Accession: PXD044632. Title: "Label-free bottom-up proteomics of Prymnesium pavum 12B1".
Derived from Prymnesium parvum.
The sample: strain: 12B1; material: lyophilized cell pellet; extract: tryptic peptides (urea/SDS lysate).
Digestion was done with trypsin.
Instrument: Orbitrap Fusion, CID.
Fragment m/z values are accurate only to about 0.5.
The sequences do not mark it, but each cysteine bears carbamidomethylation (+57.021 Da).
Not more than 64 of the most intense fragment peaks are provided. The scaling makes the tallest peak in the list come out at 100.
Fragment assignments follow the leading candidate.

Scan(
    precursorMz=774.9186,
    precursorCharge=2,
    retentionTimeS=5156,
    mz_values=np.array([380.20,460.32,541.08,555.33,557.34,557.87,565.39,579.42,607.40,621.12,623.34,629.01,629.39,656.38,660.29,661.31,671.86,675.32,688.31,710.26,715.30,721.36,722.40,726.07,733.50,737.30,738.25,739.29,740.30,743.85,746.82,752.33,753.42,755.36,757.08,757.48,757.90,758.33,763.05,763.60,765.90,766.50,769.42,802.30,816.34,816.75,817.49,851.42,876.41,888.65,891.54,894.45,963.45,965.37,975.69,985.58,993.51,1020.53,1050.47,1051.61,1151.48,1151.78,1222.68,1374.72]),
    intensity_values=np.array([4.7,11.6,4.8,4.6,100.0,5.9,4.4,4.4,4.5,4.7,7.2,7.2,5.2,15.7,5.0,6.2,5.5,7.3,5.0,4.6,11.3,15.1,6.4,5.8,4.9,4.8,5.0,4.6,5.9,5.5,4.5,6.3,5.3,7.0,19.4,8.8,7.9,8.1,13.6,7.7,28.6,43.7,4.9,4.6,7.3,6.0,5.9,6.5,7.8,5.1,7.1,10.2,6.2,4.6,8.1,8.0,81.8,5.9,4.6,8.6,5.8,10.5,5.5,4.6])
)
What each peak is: prec-18^2 (765.90) | y6 (715.30) | y10 (1151.78) | y8 (963.45) | b10 (1020.53) | y11 (1222.68) | b4-18 (380.20) | b13 (1374.72) | y9 (1050.47)
Best candidate: TPQATSFTSVQLLR
Reliability: high
Other possibilities: none close
Mods: none | Chemical formula: C68H113N19O22 | Theoretical neutral mass: 1547.8308 Da | Error: -5.2 ppm | Matched intensity: 12% | Bond coverage: 7 of 13 | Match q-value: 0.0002 | Protein match: DNA-directed RNA polymerase I subunit RPA49 (AB1Y20_021404, A0AB34JJP0) | Precursor neutral mass: 1547.823 Da